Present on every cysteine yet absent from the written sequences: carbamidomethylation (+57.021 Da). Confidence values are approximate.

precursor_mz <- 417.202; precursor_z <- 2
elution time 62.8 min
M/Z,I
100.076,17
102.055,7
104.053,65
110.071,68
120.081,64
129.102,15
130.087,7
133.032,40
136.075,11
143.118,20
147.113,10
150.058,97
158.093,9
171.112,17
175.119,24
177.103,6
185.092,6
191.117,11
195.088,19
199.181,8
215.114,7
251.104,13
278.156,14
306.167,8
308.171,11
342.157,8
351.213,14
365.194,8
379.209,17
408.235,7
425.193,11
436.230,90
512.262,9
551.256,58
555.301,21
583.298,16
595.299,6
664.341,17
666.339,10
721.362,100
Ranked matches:
1. AGLHGFTM, 0.95
Chemical formula: C37H56N10O10S
Calculated mass: 832.3902 Da
Backbone bonds with an ion: 4 of 7
Source protein: Acetoacetyl-CoA reductase (phaB, Q1LNN5)
Protein positions: 158-165
Protein's organism: Cupriavidus metallidurans
Observed mass: 832.389 Da
Termini: one end was not made by the enzyme
Peak labels: y1 +M 150.058, y2 +T 251.104, b4 379.209, b5 +G 436.230, b6 +F 583.298, b7-H2O 666.339, a4 351.213, a5 408.235, a6 555.301, int(GL-CO) 143.118, int(GL) 171.112, int(HG) 195.088, int(GLH) 308.171, int(HGF) 342.157, int(GLHG) 365.194, imm. M 104.053, imm. H 110.071, imm. F 120.081

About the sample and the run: The sample was taken from Cupriavidus metallidurans CH34. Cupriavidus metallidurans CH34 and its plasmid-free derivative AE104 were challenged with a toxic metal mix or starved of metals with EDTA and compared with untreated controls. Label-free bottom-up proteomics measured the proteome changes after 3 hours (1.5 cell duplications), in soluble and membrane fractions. Experimental condition: medium: Tris-buffered mineral salt medium with sodium gluconate. Proteolytic enzyme: trypsin. Fragmentation was carried out by HCD, with Orbitrap Exploris 480 as the instrument.